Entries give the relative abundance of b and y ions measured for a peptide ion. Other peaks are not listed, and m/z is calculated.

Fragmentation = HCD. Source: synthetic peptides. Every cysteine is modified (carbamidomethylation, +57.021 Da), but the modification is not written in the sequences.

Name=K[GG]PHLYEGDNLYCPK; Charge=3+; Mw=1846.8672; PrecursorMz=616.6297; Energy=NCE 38
147.113 22 <y1>
239.132 2 <b3^2>
244.166 100 <y2>
340.198 15 <b2>
377.206 5 <b5^2>
404.196 55 <y3>
441.727 5 <b6^2>
477.257 26 <b3>
527.751 4 <b8^2>
567.260 51 <y4>
590.341 24 <b4>
680.344 16 <y5>
753.404 10 <b5>
794.387 13 <y6>
882.447 7 <b6>
909.413 4 <y7>
939.468 3 <b7>
966.435 7 <y8>
1054.495 7 <b8>
1095.478 3 <y9>
1168.538 8 <b9>
1258.541 2 <y10>
//

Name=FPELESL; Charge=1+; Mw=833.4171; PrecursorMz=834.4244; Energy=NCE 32
219.134 12 <y2>
245.128 39 <b2>
374.171 100 <b3>
461.261 4 <y4>
487.255 33 <b4>
616.298 37 <b5>
687.356 21 <y6>
703.330 12 <b6>
//

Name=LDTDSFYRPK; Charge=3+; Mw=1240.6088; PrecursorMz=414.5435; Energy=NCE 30
147.113 25 <y1>
229.118 26 <b2>
244.166 27 <y2>
355.703 7 <y5^2>
399.219 23 <y6^2>
400.267 30 <y3>
456.732 21 <y7^2>
507.256 31 <y8^2>
563.330 100 <y4>
564.770 37 <y9^2>
710.398 53 <y5>
797.430 88 <y6>
912.457 61 <y7>
//

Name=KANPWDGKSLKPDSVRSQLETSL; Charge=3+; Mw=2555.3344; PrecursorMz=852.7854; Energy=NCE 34
132.102 41 <y1>
200.139 21 <b2>
219.134 79 <y2>
314.182 56 <b3>
320.182 9 <y3>
411.235 3 <b4>
492.749 12 <b9^2>
549.291 6 <b10^2>
597.314 12 <b5>
613.338 35 <b11^2>
666.344 6 <y12^2>
712.341 41 <b6>
730.391 9 <y13^2>
769.363 6 <b7>
830.449 3 <y15^2>
897.458 21 <b8>
923.007 9 <y17^2>
933.500 9 <y8>
984.490 21 <b9>
998.024 6 <b18^2>
1032.568 6 <y9>
1097.574 21 <b10>
1119.087 9 <b20^2>
1119.600 47 <y10>
1122.087 21 <y20^2>
1214.627 6 <y22^2>
1225.669 9 <b11>
1234.627 9 <y11>
1331.680 100 <y12>
1459.775 6 <y13>
//

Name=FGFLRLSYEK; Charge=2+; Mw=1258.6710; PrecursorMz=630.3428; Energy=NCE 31
147.113 66 <y1>
205.097 16 <b2>
276.155 24 <y2>
352.166 12 <b3>
411.237 2 <b7^2>
439.219 14 <y3>
454.764 2 <y7^2>
526.251 10 <y4>
528.298 19 <y8^2>
556.809 32 <y9^2>
621.351 44 <b5>
639.335 9 <y5>
734.435 10 <b6>
795.436 14 <y6>
821.467 29 <b7>
908.520 17 <y7>
984.530 55 <b8>
1055.588 13 <y8>
1112.610 21 <y9>
1113.573 100 <b9>
//

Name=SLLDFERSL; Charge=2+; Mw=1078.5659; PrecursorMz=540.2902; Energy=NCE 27
132.102 2 <y1>
201.123 85 <b2>
219.134 3 <y2>
314.207 12 <b3>
326.177 2 <y5^2>
375.235 7 <y3>
429.234 8 <b4>
431.227 4 <b7^2>
440.232 20 <y7^2>
474.743 1 <b8^2>
496.774 2 <y8^2>
504.278 17 <y4>
651.346 45 <y5>
766.373 92 <y6>
861.446 5 <b7>
879.457 100 <y7>
948.479 2 <b8>
//

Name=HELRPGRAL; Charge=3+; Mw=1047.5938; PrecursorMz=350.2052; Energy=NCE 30
132.102 11 <y1>
203.139 3 <y2>
257.161 16 <y5^2>
267.109 25 <b2>
268.651 13 <b4^2>
335.211 39 <y6^2>
380.193 7 <b3>
391.753 59 <y7^2>
416.262 8 <y4>
456.275 100 <y8^2>
513.314 58 <y5>
//

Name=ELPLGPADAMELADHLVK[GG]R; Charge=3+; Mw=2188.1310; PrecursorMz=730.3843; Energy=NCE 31
175.119 4 <y1>
243.134 7 <b2>
340.187 3 <b3>
383.738 3 <y5^2>
417.257 3 <y2>
441.251 2 <y6^2>
510.292 3 <b5>
516.325 5 <y3>
533.312 3 <y8^2>
597.833 2 <y9^2>
629.409 3 <y4>
663.353 4 <y10^2>
698.872 9 <y11^2>
756.385 11 <y12^2>
766.468 6 <y5>
791.904 5 <y13^2>
840.430 45 <y14^2>
868.941 100 <y15^2>
881.495 6 <y6>
925.483 22 <y16^2>
952.532 9 <y7>
974.009 32 <y17^2>
1065.616 5 <y8>
1194.659 5 <y9>
1396.737 2 <y11>
//

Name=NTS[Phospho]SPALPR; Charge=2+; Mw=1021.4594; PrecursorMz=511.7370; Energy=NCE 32
175.119 14 <y1>
216.098 18 <b2>
272.172 39 <y2>
277.176 39 <y5^2>
320.692 2 <y6^2>
383.096 2 <b3>
385.256 12 <y3>
456.293 18 <y4>
553.346 100 <y5>
640.378 52 <y6>
807.376 10 <y7>
//

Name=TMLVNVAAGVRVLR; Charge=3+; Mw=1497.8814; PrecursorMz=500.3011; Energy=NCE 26
175.119 1 <y1>
233.095 17 <b2>
346.180 6 <b3>
421.272 4 <y8^2>
470.806 4 <y9^2>
527.828 32 <y10^2>
577.362 44 <y11^2>
633.904 100 <y12^2>
699.424 5 <y13^2>
//

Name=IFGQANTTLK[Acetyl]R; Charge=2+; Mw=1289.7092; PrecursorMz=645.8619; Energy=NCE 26
175.119 12 <y1>
261.160 42 <b2>
318.181 10 <b3>
345.224 12 <y2>
446.240 12 <b4>
458.309 11 <y3>
487.275 4 <y8^2>
515.786 16 <y9^2>
517.277 8 <b5>
559.356 22 <y4>
589.320 39 <y10^2>
631.320 2 <b6>
660.404 22 <y5>
732.367 2 <b7>
774.447 51 <y6>
845.484 68 <y7>
946.499 1 <b9>
973.543 10 <y8>
1030.564 100 <y9>
1116.605 2 <b10>
1177.632 10 <y10>
//

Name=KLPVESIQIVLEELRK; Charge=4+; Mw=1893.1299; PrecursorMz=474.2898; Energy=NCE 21
147.113 4 <y1>
242.186 5 <b2>
284.179 4 <b5^2>
327.695 3 <b6^2>
339.239 7 <b3>
376.564 5 <y9^3>
384.237 3 <b7^2>
394.237 5 <y6^2>
414.259 4 <y10^3>
438.307 18 <b4>
443.270 5 <y11^3>
443.771 18 <y7^2>
448.266 3 <b8^2>
500.314 38 <y8^2>
551.658 3 <y14^3>
564.343 100 <y9^2>
567.350 9 <b5>
620.885 9 <y10^2>
654.382 26 <b6>
664.401 51 <y11^2>
674.383 3 <y5>
728.922 10 <y12^2>
767.466 6 <b7>
787.467 6 <y6>
886.536 3 <y7>
//

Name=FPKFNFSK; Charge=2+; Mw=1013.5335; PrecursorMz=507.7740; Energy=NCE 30
147.113 20 <y1>
245.128 12 <b2>
385.713 6 <y6^2>
434.240 100 <y7^2>
770.420 40 <y6>
867.472 30 <y7>
//